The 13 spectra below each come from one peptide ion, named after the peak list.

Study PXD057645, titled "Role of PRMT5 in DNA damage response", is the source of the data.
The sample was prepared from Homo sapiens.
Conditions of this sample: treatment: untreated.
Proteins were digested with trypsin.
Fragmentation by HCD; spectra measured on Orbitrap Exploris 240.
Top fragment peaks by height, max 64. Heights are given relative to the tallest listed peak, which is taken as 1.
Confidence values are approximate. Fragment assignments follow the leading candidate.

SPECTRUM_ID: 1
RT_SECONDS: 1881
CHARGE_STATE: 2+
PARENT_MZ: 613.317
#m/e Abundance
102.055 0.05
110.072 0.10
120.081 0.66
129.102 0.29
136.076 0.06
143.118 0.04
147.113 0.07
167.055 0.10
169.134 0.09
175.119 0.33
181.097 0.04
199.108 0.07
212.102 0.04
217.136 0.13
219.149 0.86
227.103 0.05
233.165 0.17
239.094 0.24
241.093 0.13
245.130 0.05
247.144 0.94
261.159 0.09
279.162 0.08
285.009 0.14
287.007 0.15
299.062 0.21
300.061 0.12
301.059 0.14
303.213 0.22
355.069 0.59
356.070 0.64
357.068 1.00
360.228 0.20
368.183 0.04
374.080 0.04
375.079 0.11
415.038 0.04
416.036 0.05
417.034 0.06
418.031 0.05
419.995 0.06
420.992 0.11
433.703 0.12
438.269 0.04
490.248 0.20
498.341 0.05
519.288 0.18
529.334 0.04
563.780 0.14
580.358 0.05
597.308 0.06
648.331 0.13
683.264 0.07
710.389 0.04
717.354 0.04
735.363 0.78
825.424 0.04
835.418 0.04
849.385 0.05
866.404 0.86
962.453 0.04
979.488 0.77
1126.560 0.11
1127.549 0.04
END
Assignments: 175.119 (y1 +R), 303.213 (y2 +K), 519.288 (y4 +SE), 648.331 (y5 +E), 735.363 (y6 +S), 368.183 (y6++), 866.404 (y7 +M), 433.703 (y7++), 979.488 (y8 +L), 490.248 (y8++), 1126.560 (y9 +F), 563.780 (y9++), 247.144 (b2 +VF), 360.228 (b3 +L), 717.354 (y6-H2O), 849.385 (y7-NH3), 962.453 (y8-NH3), 219.149 (a2), 217.136 (internal LM-CO), 233.165 (internal FL-CO), 245.130 (internal LM), 261.159 (internal FL), 102.055 (imm E), 120.081 (imm F)
Peptide matches:
1. VFLMSESEKR | secure
Calculated mass: 1224.6173 Da; Explained intensity: 57%; Bonds covered: 8 of 9; Organism: Homo sapiens; Residues the ladder does not order: S7-E8

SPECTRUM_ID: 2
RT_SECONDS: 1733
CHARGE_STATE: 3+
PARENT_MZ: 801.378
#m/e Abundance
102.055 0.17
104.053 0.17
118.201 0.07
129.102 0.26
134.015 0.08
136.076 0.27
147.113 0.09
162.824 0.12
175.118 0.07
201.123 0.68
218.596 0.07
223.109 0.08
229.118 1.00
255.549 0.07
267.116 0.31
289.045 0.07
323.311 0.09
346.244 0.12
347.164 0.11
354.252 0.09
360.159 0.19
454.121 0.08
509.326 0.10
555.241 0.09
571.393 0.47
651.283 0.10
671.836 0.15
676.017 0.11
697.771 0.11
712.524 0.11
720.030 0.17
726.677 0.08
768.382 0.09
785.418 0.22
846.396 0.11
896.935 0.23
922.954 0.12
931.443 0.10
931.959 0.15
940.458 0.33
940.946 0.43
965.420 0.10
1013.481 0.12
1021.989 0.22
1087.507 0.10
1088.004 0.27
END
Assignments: 147.113 (y1 +K), 346.244 (y3 +KA), 571.393 (y5 +PK), 896.935 (y16++), 940.458 (y17++ +S), 1021.989 (y18++ +Y), 1087.507 (y19++ +M), 229.118 (b2 +VE), 360.159 (b3 +M), 129.102 (y1-H2O), 931.443 (y17-H2O++), 1013.481 (y18-NH3++), 201.123 (a2), 354.252 (internal PKK), 102.055 (imm E), 104.053 (imm M), 136.076 (imm Y)
Peptide matches:
1. VEMYSGSDDDDDFNKLPKKAK | probable
Calculated mass: 2401.1108 Da; Explained intensity: 55%; Bonds covered: 7 of 20; Organism: Homo sapiens; Residues the ladder does not order: V1-E2, G6-L16, P17-K18, K19-A20

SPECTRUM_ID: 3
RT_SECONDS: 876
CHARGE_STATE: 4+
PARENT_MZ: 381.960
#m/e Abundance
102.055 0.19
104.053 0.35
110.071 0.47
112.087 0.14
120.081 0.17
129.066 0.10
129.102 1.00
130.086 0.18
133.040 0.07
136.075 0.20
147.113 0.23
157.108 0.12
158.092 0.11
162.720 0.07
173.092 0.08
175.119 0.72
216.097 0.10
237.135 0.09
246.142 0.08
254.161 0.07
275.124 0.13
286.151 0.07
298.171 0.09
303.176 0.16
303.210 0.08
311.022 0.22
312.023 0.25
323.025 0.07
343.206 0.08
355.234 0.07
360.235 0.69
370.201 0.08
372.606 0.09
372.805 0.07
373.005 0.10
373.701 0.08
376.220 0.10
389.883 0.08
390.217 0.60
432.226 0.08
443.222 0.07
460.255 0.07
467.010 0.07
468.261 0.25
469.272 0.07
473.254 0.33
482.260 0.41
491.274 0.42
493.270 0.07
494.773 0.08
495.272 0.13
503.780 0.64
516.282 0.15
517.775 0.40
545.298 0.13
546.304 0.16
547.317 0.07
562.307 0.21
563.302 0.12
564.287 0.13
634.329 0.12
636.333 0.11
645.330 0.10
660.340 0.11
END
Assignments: 175.119 (y1 +R), 303.210 (y2 +K), 360.235 (y3 +G), 491.274 (y4 +M), 246.142 (y4++), 562.307 (y5 +A), 373.701 (y7++ +PS), 636.333 (y13++), 254.161 (b2 +RP), 298.171 (b6++), 390.217 (b8++ +PS), 482.260 (b10++ +PS), 517.775 (b11++ +A), 157.108 (y1-H2O), 158.092 (y1-NH3), 343.206 (y3-NH3), 563.302 (y11-H2O++), 237.135 (b2-NH3), 473.254 (b10-H2O++), 129.066 (internal AG), 104.053 (imm M), 112.087 (imm R-NH3)
Peptide matches:
1. RPAGGRPSPSAMGKR | secure
Calculated mass: 1523.8103 Da; Explained intensity: 45%; Bonds covered: 8 of 14; Organism: Homo sapiens; Residues the ladder does not order: R1-P2, A3-R6, P7-S8, P9-S10

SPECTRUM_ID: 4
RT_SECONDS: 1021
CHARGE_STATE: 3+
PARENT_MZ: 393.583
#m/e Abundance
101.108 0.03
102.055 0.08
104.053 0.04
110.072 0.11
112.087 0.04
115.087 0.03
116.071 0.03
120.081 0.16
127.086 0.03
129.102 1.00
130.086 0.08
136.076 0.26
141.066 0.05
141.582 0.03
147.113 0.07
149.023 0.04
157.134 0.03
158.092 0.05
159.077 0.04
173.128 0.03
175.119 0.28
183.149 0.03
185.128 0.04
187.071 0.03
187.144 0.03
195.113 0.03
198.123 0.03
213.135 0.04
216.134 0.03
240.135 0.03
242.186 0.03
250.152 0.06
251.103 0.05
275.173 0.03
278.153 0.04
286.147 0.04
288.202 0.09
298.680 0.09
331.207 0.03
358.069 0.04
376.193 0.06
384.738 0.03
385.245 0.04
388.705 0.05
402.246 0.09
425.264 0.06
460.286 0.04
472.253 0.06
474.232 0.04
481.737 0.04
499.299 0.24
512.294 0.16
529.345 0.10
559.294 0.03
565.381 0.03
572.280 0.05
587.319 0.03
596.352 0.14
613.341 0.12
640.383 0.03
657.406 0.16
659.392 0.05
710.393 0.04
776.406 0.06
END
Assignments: 175.119 (y1 +R), 331.207 (y3 +GV), 402.246 (y4 +A), 499.299 (y5 +P), 250.152 (y5++), 596.352 (y6 +P), 298.680 (y6++), 710.393 (y7 +N), 158.092 (y1-NH3), 565.381 (b5-H2O), 101.108 (a1), 112.087 (imm R-NH3)
Peptide matches:
1. KVLKNPPAGVR | secure
Calculated mass: 1177.7295 Da; Explained intensity: 22%; Bonds covered: 6 of 10; Organism: Homo sapiens; Residues the ladder does not order: K1-K4, G9-V10

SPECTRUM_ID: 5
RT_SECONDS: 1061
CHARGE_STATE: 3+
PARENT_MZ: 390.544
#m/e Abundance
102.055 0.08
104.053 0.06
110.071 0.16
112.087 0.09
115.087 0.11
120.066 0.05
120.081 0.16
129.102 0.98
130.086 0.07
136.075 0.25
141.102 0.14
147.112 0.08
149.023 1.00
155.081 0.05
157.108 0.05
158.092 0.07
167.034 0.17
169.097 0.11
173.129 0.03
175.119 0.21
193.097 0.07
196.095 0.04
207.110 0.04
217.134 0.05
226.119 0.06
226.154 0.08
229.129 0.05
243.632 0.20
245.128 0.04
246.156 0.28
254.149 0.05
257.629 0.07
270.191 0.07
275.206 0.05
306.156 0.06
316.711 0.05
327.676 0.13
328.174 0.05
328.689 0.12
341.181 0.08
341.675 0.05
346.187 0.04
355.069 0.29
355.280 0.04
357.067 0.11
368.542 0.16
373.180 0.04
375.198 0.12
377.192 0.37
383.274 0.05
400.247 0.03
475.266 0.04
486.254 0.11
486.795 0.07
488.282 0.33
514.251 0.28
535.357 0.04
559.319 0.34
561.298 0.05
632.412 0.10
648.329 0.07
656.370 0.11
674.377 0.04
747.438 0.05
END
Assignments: 175.119 (y1 +R), 246.156 (y2 +A), 375.198 (y3 +E), 488.282 (y4 +L), 559.319 (y5 +A), 656.370 (y6 +P), 328.689 (y6++), 475.266 (y8++ +RH), 377.192 (b3 +GYR), 514.251 (b4 +H), 257.629 (b4++), 306.156 (b5++ +P), 341.675 (b6++ +A), 157.108 (y1-H2O), 158.092 (y1-NH3), 229.129 (y2-NH3), 193.097 (a2), 486.254 (a4), 102.055 (imm E), 110.071 (imm H), 112.087 (imm R-NH3), 136.075 (imm Y)
Peptide matches:
1. GYRHPALEAR | secure
Calculated mass: 1168.6101 Da; Explained intensity: 39%; Bonds covered: 8 of 9; Organism: Homo sapiens; Residues the ladder does not order: G1-Y2

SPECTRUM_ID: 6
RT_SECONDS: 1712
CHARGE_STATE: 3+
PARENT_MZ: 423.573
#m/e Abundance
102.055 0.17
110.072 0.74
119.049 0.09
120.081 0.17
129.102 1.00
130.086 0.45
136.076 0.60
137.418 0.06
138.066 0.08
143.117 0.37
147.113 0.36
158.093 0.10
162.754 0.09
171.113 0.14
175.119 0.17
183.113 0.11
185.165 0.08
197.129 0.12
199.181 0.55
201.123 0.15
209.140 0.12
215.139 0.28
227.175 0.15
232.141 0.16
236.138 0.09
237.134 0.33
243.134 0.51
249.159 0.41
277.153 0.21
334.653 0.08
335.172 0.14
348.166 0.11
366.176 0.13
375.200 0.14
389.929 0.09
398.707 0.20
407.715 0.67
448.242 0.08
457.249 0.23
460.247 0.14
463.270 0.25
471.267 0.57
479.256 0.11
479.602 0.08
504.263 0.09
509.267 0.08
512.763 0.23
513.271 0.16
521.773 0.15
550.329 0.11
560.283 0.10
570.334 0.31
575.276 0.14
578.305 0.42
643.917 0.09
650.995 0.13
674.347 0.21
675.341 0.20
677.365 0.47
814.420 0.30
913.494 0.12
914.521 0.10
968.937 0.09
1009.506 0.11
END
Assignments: 147.113 (y1 +K), 335.172 (y3 +GM), 463.270 (y4 +K), 232.141 (y4++), 578.305 (y5 +D), 677.365 (y6 +V), 814.420 (y7 +H), 407.715 (y7++), 913.494 (y8 +V), 457.249 (y8++), 521.773 (y9++ +E), 227.175 (b2 +IL), 129.102 (y1-H2O), 130.086 (y1-NH3), 560.283 (y5-H2O), 398.707 (y7-H2O++), 448.242 (y8-H2O++), 512.763 (y9-H2O++), 199.181 (a2), 348.166 (internal EVH-H2O), 366.176 (internal EVH), 102.055 (imm E), 110.072 (imm H)
Peptide matches:
1. ILEVHVDKGMK | secure
Calculated mass: 1267.6958 Da; Explained intensity: 49%; Bonds covered: 8 of 10; Organism: Homo sapiens; Residues the ladder does not order: G9-M10

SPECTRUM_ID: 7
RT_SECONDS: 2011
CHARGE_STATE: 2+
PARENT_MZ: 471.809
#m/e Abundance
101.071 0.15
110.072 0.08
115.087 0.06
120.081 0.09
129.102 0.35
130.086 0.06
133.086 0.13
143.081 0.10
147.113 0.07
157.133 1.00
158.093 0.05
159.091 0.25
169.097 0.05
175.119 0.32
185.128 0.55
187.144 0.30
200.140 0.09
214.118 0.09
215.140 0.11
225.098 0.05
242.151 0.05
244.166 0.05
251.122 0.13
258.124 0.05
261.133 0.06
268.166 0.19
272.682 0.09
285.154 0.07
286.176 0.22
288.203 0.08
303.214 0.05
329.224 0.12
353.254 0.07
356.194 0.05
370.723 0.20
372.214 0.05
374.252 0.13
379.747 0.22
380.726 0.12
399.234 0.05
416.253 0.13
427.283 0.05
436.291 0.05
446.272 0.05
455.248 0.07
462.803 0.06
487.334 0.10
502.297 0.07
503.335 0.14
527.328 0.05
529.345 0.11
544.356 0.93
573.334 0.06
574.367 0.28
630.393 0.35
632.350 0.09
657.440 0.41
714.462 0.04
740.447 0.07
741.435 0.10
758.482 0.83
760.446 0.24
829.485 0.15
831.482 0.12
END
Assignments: 175.119 (y1 +R), 303.214 (y2 +K), 374.252 (y3 +A), 487.334 (y4 +L), 544.356 (y5 +G), 272.682 (y5++), 657.440 (y6 +L), 329.224 (y6++), 758.482 (y7 +T), 379.747 (y7++), 436.291 (y8++ +L), 185.128 (b2 +AL), 286.176 (b3 +T), 158.093 (y1-NH3), 527.328 (y5-NH3), 427.283 (y8-H2O++), 268.166 (b3-H2O), 157.133 (a2), 462.803 (parent-H2O++), 187.144 (internal LT-CO), 200.140 (internal AK), 215.140 (internal LT), 242.151 (internal GLA)
Peptide matches:
1. ALTLGLAKR | secure
Calculated mass: 941.6022 Da; Explained intensity: 57%; Bonds covered: 8 of 8; Organism: Homo sapiens; Residues the ladder does not order: none

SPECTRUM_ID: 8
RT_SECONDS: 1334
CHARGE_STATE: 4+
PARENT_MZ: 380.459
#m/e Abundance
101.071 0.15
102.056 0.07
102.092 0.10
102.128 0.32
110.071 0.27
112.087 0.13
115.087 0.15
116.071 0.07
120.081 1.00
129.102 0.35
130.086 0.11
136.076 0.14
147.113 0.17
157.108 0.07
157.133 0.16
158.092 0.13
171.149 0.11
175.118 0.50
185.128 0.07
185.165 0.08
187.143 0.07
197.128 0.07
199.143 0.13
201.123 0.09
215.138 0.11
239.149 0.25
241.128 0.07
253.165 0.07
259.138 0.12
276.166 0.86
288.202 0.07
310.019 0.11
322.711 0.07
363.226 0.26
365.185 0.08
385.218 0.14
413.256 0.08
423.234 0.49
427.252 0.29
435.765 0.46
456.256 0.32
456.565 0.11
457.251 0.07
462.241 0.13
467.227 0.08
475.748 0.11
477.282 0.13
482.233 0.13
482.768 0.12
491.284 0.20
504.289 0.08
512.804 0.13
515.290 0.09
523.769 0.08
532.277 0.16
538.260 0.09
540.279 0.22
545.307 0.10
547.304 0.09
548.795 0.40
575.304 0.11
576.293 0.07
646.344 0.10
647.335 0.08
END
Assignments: 175.118 (y1 +R), 276.166 (y2 +T), 423.234 (y3 +F), 538.260 (y4 +D), 475.748 (y7++ +RQQ), 385.218 (b3 +VRE), 456.256 (b4 +A), 363.226 (b6++ +LR), 427.252 (b7++ +Q), 491.284 (b8++ +Q), 548.795 (b9++ +D), 157.108 (y1-H2O), 158.092 (y1-NH3), 259.138 (y2-NH3), 467.227 (y7-NH3++), 523.769 (y8-NH3++), 239.149 (b2-NH3), 120.081 (b2-NH3++), 482.768 (b8-NH3++), 540.279 (b9-NH3++), 157.133 (internal AL-CO), 185.128 (internal AL), 101.071 (imm Q), 102.056 (imm E), 112.087 (imm R-NH3)
Peptide matches:
1. VREALRQQDFTR | secure
Calculated mass: 1517.8063 Da; Explained intensity: 56%; Bonds covered: 9 of 11; Organism: Homo sapiens; Residues the ladder does not order: V1-E3

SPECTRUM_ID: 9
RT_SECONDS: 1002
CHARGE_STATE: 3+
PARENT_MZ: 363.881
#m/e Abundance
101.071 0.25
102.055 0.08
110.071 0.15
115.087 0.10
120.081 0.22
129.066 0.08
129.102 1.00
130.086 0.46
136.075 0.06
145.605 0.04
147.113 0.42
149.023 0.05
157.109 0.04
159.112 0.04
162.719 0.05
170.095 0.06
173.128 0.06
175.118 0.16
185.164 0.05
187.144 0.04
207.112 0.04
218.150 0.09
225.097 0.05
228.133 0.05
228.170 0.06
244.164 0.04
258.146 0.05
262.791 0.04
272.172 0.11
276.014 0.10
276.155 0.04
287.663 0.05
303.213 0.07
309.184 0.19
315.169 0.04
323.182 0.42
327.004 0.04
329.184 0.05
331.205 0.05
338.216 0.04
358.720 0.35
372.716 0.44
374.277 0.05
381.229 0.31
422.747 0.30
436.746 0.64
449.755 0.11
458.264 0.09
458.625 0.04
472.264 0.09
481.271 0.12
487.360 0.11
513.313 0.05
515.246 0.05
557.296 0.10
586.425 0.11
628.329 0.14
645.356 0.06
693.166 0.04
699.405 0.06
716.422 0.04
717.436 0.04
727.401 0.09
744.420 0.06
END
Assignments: 147.113 (y1 +K), 218.150 (y2 +A), 157.109 (b2++ +RR), 287.663 (b5++ +GGF), 645.356 (b6 +A), 323.182 (b6++), 744.420 (b7 +V), 372.716 (b7++), 436.746 (b8++ +Q), 472.264 (b9++ +A), 129.102 (y1-H2O), 130.086 (y1-NH3), 329.184 (y3-NH3), 557.296 (b5-NH3), 628.329 (b6-NH3), 727.401 (b7-NH3), 101.071 (imm Q), 120.081 (imm F)
Peptide matches:
1. RRGGFAVQAK | secure
Calculated mass: 1088.6203 Da; Explained intensity: 54%; Bonds covered: 6 of 9; Organism: Homo sapiens; Residues the ladder does not order: G3-F5

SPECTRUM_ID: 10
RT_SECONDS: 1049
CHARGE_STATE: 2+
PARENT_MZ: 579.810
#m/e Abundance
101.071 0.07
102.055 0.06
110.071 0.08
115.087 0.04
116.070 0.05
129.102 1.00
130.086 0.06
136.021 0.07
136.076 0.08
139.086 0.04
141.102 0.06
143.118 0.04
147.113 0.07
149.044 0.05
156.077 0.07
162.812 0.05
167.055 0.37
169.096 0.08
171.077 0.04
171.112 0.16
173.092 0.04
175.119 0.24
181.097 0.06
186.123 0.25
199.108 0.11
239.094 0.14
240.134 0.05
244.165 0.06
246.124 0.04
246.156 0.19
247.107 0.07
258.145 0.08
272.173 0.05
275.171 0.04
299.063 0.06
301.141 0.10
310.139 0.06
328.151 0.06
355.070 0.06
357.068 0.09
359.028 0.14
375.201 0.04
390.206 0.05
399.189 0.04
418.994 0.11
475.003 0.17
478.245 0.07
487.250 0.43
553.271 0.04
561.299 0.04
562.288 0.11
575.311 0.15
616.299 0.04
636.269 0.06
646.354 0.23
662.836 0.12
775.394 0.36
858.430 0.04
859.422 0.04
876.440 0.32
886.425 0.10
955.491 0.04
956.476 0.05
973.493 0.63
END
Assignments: 175.119 (y1 +R), 246.156 (y2 +A), 375.201 (y3 +E), 575.311 (y5 +SI), 646.354 (y6 +A), 775.394 (y7 +E), 876.440 (y8 +T), 973.493 (y9 +P), 487.250 (y9++), 186.123 (b2 +GK), 858.430 (y8-H2O), 859.422 (y8-NH3), 955.491 (y9-H2O), 956.476 (y9-NH3), 478.245 (y9-H2O++), 169.096 (b2-NH3), 171.112 (internal PT-CO), 181.097 (internal PT-H2O), 199.108 (internal PT), 310.139 (internal PTE-H2O), 328.151 (internal PTE), 399.189 (internal PTEA), 102.055 (imm E)
Peptide matches:
1. GKPTEASIEAR | secure
Calculated mass: 1157.6041 Da; Explained intensity: 48%; Bonds covered: 8 of 10; Organism: Homo sapiens; Residues the ladder does not order: G1-K2, S7-I8

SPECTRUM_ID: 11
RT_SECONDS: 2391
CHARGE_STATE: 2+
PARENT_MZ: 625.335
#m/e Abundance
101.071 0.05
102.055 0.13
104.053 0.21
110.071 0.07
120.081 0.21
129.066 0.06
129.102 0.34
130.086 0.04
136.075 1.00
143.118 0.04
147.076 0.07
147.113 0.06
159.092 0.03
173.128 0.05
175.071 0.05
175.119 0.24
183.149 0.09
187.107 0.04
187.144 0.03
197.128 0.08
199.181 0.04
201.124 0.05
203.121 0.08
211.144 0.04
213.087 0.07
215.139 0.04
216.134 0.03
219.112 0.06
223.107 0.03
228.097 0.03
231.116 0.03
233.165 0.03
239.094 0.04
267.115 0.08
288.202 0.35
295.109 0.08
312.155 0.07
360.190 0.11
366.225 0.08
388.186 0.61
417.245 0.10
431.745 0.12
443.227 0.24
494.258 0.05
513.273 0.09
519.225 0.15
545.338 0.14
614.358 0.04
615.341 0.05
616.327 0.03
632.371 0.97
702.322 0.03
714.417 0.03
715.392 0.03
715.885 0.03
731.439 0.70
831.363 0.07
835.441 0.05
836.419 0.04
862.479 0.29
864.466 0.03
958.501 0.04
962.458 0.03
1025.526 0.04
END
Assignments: 175.119 (y1 +R), 288.202 (y2 +L), 417.245 (y3 +E), 545.338 (y4 +K), 632.371 (y5 +S), 731.439 (y6 +V), 366.225 (y6++), 862.479 (y7 +M), 431.745 (y7++), 513.273 (y8++ +Y), 388.186 (b3 +(-17.03)-QLY), 519.225 (b4 +M), 962.458 (b8), 614.358 (y5-H2O), 615.341 (y5-NH3), 714.417 (y6-NH3), 197.128 (a2), 360.190 (a3), 616.327 (parent-H2O++), 187.107 (internal VS), 203.121 (internal MV-CO), 216.134 (internal SK), 231.116 (internal MV), 267.115 (internal YM-CO), 295.109 (internal YM), 101.071 (imm Q), 102.055 (imm E), 104.053 (imm M), 136.075 (imm Y)
Peptide matches:
1. (-17.03)-QLYMVSKELR | secure
Calculated mass: 1248.6536 Da; Explained intensity: 72%; Bonds covered: 8 of 9; Organism: Homo sapiens; Residues the ladder does not order: Q1-L2

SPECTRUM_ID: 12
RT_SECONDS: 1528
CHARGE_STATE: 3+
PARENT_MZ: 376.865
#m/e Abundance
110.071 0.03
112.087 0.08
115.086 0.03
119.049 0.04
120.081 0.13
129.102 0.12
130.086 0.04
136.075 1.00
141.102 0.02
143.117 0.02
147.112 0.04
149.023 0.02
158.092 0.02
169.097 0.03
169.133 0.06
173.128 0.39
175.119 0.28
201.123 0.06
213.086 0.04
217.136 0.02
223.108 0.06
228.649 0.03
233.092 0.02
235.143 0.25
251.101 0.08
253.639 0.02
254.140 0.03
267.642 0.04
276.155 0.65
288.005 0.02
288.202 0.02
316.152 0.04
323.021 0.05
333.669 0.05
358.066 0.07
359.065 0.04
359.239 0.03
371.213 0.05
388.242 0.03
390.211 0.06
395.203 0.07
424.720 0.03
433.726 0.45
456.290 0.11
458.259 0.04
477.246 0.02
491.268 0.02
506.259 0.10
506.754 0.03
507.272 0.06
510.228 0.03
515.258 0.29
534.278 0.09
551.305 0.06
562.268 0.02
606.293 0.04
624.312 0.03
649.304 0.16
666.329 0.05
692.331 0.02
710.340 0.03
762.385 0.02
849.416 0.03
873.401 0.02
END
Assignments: 175.119 (y1 +R), 388.242 (y3 +GR), 551.305 (y4 +Y), 276.155 (y4++), 666.329 (y5 +D), 333.669 (y5++), 390.211 (y6++ +I), 433.726 (y7++ +S), 515.258 (y8++ +Y), 158.092 (y1-NH3), 371.213 (y3-NH3), 534.278 (y4-NH3), 267.642 (y4-NH3++), 649.304 (y5-NH3), 762.385 (y6-NH3), 849.416 (y7-NH3), 424.720 (y7-H2O++), 235.143 (a2), 173.128 (internal SI-CO), 201.123 (internal SI), 223.108 (internal YS-CO), 233.092 (internal YS-H2O), 251.101 (internal YS), 316.152 (internal SID), 112.087 (imm R-NH3), 136.075 (imm Y)
Peptide matches:
1. VYSIDYGRR | secure
Calculated mass: 1127.5724 Da; Explained intensity: 73%; Bonds covered: 7 of 8; Organism: Homo sapiens; Residues the ladder does not order: G7-R8

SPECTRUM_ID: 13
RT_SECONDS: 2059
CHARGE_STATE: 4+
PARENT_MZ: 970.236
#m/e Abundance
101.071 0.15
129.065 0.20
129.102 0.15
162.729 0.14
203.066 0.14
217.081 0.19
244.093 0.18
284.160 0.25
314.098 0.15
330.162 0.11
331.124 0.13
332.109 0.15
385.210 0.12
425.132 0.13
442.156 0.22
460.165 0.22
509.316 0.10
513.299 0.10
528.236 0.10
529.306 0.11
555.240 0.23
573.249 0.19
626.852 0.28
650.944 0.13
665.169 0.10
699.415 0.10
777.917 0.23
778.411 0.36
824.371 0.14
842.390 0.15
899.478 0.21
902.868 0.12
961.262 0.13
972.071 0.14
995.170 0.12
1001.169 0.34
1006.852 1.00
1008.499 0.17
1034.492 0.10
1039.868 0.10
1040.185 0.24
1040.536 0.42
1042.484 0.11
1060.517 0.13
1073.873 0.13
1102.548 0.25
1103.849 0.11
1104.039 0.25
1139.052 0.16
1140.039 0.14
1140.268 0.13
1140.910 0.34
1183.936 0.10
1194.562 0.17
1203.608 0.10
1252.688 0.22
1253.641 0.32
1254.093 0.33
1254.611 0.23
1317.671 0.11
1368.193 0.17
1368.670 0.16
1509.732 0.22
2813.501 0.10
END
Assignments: 529.306 (y4), 699.415 (y6 +GI), 899.478 (y8 +AE), 1252.688 (y12), 626.852 (y12++), 777.917 (y15++ +SSQ), 1139.052 (y22++), 1317.671 (y25++ +KTQ), 1368.193 (y26++ +T), 1509.732 (y29++ +PSV), 1006.852 (y29+++), 1039.868 (y30+++ +V), 1102.548 (y32+++ +ST), 1140.268 (y33+++ +L), 129.065 (b2 +GA), 244.093 (b3 +D), 331.124 (b4 +S), 460.165 (b5 +E), 573.249 (b6 +L), 1060.517 (b32+++), 129.102 (y1-H2O), 1194.562 (y23-NH3++), 442.156 (b5-H2O), 555.240 (b6-H2O), 842.390 (b9-H2O), 101.071 (a2), 203.066 (internal DS), 217.081 (internal SE), 284.160 (internal VPS), 314.098 (internal DSE-H2O), 330.162 (internal SEL), 332.109 (internal DSE), 513.299 (internal PSVTK), 778.411 (y15++ isotope)
Peptide matches:
1. GADSELSTVPSVTKTQASSSFQDSSQPAGKAEGIREPK | probable
Calculated mass: 3876.8977 Da; Explained intensity: 57%; Bonds covered: 15 of 37; Organism: Homo sapiens; Residues the ladder does not order: G1-A2, S7-T8, P10-V12, K14-Q16, A17-D23, S24-Q26, P27-K30, A31-E32, G33-I34, R35-K38